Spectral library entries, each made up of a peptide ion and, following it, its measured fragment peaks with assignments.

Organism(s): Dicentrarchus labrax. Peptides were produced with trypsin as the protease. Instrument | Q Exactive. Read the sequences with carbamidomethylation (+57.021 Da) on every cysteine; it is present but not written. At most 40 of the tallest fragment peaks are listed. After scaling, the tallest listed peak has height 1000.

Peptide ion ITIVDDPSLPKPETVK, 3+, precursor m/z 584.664
<pre>
[129.102,209] = y1-H2O
[130.086,116] = y1-NH3
[136.076,571]
[142.123,301]
[147.113,183] = y1
[157.134,331]
[167.081,115] = internal PS-H2O
[185.092,118] = internal PS
[185.128,218]
[185.165,388] = internal IV-CO
[187.144,1000] = a2
[197.128,261] = b2-H2O
[204.134,127]
[213.160,157] = internal IV
[215.139,607] = b2
[226.155,188] = internal PK
[249.160,484]
[277.155,119]
[280.165,144]
[310.212,194] = b3-H2O
[319.161,111]
[330.130,117] = internal VDD
[505.240,121]
[548.324,592] = y10^2+
[573.324,538] = y5
[576.277,134]
[605.838,123] = y11^2+
[652.366,139] = internal PKPETV
[663.351,138] = y12^2+
[705.320,136]
[712.886,203] = y13^2+
[742.318,220]
[798.471,921] = y7
[855.404,117]
[891.420,474]
[984.445,175]
[998.588,151] = y9
[1054.482,120]
[1095.641,440] = y10
[1325.697,115] = y12
</pre>
Match probability: 99%

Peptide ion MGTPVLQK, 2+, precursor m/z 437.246
<pre>
[61.011,130]
[70.066,158] = immonium P
[72.082,102] = immonium V
[74.061,264] = immonium T
[84.045,231] = immonium Q-NH3
[84.081,107] = immonium K-NH3
[86.097,164] = immonium L/I
[87.056,40]
[101.071,49] = immonium Q
[104.053,1000] = immonium M
[113.071,60]
[129.102,203] = y1-H2O
[130.086,87] = y1-NH3
[144.048,36]
[147.113,164] = y1
[153.102,48]
[159.076,80] = internal GT
[161.074,91] = a2
[169.134,134] = internal PV-CO
[181.097,48]
[189.069,367] = b2
[197.128,173] = internal PV
[240.134,43]
[242.150,92] = internal LQ
[244.111,124]
[257.161,99] = y2-H2O
[258.145,150] = y2-NH3
[275.171,175] = y2
[280.166,62]
[290.117,182] = b3
[292.692,259] = y5^2+
[310.212,92] = internal PVL
[334.210,134] = y6-H2O^2+
[362.721,118] = y7-H2O^2+
[388.255,270] = y3
[450.271,55]
[487.324,110] = y4
[584.376,434] = y5
[724.436,65] = y7-H2O
[742.445,93] = y7
</pre>
Match probability: 99%

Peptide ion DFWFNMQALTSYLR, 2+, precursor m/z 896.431
<pre>
[130.065,137]
[130.086,61]
[132.081,73]
[136.076,145] = immonium Y
[144.563,51]
[147.113,90]
[159.092,1000] = immonium W
[167.082,50]
[171.112,49]
[175.119,164] = y1
[185.165,54]
[212.103,67]
[235.108,168] = a2
[249.159,48]
[258.144,51]
[262.118,50] = internal FN
[263.102,140] = b2
[270.108,48]
[283.344,60]
[288.203,110] = y2
[334.154,83] = internal FW
[404.160,54]
[409.196,51]
[431.171,57] = b3-H2O
[449.182,113] = b3
[538.298,128] = y4
[639.345,231] = y5
[735.382,61]
[752.429,152] = y6
[787.067,73]
[823.469,201] = y7
[933.506,67]
[951.527,253] = y8
[1039.527,61]
[1082.568,127] = y9
[1179.574,64] = y10-NH3
[1196.613,322] = y10
[1343.679,318] = y11
[1537.664,65]
[1771.000,68]
</pre>
Match probability: 99%